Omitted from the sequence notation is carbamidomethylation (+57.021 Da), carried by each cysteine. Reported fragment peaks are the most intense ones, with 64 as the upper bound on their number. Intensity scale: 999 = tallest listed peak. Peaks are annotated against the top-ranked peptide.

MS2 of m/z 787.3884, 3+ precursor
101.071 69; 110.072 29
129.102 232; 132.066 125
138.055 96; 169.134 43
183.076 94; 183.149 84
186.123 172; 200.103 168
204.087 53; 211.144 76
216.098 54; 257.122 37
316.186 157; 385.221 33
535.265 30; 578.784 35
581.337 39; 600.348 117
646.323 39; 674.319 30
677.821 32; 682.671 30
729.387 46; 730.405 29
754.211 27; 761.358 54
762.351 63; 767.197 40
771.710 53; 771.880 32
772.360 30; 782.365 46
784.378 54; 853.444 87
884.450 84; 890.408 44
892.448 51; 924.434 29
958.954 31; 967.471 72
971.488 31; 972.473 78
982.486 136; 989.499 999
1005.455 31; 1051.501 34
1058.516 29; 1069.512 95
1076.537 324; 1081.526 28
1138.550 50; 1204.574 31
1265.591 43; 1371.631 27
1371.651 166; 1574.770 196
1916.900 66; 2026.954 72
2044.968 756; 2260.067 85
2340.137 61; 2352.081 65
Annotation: 316.186 = y3 | 600.348 = y5 | 729.387 = y6 | 892.448 = y7 | 989.499 = y8 | 1076.537 = y9 | 1204.574 = y10 | 646.323 = y11^2 | 890.408 = y16^2 | 200.103 = b2 | 257.122 = b3 | 385.221 = b4 | 581.337 = b6 | 853.444 = b9 | 982.486 = b10 | 1069.512 = b11 | 535.265 = b11^2 | 578.784 = b12^2 | 1371.651 = b14 | 1916.900 = b18 | 958.954 = b18^2 | 2044.968 = b19 | 971.488 = y8-18 | 972.473 = y8-17 | 1058.516 = y9-18 | 183.076 = b2-17 | 1051.501 = b11-18 | 1138.550 = b12-18 | 677.821 = b14-17^2 | 2026.954 = b19-18 | 183.149 = int. PL-28 | 186.123 = int. GK | 211.144 = int. PL | 216.098 = int. SQ | 674.319 = int. PYERQ | 101.071 = imm(Q)
Potential peptides: {"AQGKPVSGQESSQSPYERQPLS": 0.99}
Molecular formula: C99H158N30O37
Calculated mass: 2359.1404 Da
Mass error: +1.3 ppm
Matched intensity: 71%
Bond coverage: 15 of 21
Protein's organism: Mus musculus
Stretches of unproven order: A1-Q2, P5-V6, S7-Q9, P20-S22

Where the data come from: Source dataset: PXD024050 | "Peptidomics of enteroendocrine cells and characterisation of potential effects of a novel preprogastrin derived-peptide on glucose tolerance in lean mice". The biological source of the sample is Mus musculus. Take into account that no protease digestion was applied to these peptides. Run on Q Exactive.